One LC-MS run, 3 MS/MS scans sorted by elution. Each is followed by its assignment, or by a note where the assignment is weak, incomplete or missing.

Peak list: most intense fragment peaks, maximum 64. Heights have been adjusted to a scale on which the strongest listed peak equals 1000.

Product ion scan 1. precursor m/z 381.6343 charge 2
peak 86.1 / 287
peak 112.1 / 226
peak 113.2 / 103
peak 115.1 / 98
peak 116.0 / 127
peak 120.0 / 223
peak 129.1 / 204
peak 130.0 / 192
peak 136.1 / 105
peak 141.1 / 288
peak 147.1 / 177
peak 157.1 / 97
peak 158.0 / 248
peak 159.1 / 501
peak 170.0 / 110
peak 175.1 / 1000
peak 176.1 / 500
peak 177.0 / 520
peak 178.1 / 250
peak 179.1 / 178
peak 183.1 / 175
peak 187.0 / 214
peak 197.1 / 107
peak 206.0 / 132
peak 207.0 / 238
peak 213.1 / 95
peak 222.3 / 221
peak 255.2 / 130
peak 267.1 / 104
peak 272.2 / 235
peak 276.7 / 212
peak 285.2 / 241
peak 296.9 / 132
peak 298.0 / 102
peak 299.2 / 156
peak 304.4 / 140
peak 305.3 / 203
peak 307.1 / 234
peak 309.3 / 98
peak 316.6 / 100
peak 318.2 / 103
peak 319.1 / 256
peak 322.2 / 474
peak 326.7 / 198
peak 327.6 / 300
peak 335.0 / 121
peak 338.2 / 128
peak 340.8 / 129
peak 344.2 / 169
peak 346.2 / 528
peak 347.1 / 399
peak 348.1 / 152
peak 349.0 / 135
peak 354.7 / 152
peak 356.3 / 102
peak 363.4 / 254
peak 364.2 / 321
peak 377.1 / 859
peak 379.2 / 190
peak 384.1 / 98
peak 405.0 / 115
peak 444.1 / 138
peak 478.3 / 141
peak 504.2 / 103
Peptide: no peptide assigned

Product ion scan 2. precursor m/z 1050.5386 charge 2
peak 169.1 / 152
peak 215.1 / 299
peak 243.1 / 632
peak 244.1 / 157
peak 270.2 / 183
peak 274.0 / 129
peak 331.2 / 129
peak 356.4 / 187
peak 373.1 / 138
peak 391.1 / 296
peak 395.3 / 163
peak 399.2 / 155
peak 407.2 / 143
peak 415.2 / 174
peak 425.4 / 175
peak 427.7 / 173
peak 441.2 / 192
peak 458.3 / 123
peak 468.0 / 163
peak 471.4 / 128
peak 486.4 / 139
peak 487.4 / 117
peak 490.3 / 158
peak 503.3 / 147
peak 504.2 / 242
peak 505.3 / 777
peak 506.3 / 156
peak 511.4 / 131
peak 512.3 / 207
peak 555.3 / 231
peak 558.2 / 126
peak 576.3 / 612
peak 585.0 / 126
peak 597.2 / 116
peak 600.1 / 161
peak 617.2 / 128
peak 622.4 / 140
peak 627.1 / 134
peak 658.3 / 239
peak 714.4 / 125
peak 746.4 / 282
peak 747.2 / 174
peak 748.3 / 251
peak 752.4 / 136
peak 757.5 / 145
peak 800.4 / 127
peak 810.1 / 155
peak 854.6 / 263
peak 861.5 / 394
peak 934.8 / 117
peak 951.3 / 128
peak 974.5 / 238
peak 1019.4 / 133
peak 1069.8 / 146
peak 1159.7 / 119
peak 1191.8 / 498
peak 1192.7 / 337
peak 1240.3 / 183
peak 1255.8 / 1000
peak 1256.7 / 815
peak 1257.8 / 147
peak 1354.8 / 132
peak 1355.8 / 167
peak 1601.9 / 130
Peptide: unidentified

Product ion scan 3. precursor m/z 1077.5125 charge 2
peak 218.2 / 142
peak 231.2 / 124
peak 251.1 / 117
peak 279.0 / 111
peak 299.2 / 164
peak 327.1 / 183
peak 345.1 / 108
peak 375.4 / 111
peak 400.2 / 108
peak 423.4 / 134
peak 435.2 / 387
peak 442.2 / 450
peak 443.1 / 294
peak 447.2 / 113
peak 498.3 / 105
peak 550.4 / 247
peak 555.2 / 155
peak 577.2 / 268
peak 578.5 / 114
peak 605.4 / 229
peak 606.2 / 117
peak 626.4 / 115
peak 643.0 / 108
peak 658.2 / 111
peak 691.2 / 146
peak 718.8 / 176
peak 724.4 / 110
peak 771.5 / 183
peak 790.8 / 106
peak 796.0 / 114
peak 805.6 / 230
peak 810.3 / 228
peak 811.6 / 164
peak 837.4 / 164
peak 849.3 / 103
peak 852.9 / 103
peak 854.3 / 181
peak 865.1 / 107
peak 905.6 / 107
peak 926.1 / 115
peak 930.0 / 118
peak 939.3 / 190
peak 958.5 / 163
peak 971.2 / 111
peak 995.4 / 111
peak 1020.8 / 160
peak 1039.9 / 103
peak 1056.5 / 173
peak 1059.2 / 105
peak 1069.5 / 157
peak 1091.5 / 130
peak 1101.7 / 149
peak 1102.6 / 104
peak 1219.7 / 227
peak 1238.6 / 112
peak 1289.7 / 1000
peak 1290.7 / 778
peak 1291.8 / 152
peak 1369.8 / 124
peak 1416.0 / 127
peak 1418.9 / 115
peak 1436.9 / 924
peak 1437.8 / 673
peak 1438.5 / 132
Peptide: YYDYIFPTGNEQIDFLR, probability 0.98
Peak annotations: {"y11": 1289.7, "y12": 1436.9, "y11 isotope": 1290.7, "y12 isotope": 1437.8, "b3": 442.2, "y3": 435.2, "a4": 577.2, "y4": 550.4, "b4": 605.4, "b2": 327.1, "a2": 299.2, "a6": 837.4, "y9": 1091.5, "b4 isotope": 606.2, "y12-H2O": 1418.9}

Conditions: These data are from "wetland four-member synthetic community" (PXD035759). Conditions of this sample: organism: Ruminiclostridium cellulolyticum + Desulfovibrio vulgaris + Methanospirillum hungatei + Methanosaeta concilii; strain: H10 + Hildenborough + JF-1 + GP6; material: cells (quad-culture cell pellet); medium: modified VM medium with 10 g/L cellulose. The protein sample was treated with trypsin for digestion. Instrument and fragmentation method: LTQ Orbitrap Elite, HCD. MS2 resolution: low (0.5 m/z tolerance).